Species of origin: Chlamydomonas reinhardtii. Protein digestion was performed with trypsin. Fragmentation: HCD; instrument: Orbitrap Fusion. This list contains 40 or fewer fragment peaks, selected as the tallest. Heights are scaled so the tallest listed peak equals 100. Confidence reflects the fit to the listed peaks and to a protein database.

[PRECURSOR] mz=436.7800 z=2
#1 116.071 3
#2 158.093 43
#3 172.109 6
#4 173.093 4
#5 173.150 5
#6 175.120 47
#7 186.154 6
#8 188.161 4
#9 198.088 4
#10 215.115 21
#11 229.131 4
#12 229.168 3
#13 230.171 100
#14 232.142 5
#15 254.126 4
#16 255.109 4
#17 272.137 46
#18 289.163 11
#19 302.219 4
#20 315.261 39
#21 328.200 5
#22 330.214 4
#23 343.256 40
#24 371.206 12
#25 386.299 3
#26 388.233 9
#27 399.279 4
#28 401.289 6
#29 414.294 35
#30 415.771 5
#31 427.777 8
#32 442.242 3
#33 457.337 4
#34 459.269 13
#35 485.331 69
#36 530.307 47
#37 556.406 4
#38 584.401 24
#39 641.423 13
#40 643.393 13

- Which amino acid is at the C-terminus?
  R (arginine).

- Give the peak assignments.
  175.120 (y1), 232.142 (y2), 289.163 (y3), 388.233 (y4), 459.269 (y5), 530.307 (y6), 343.256 (b1), 414.294 (b2), 485.331 (b3), 584.401 (b4), 641.423 (b5), 158.093 (y1-NH3), 215.115 (y2-NH3), 272.137 (y3-NH3), 371.206 (y4-NH3), 442.242 (y5-NH3), 315.261 (a1), 386.299 (a2), 457.337 (a3), 556.406 (a4), 427.777 (prec-H2O++), 230.171 (intact tag)

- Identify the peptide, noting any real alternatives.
  [+229.1629]-IAAVGGR, very high

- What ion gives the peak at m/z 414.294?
  Ion b2 is the peak at m/z 414.294: the first 2 residues (IA), charge 1+.

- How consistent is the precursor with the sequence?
  From the calculated m/z, 436.7794, an error of +1.4 ppm follows.

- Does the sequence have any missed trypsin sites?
  No, none.

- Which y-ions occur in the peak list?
  y1, y2, y3, y4, y5 and y6.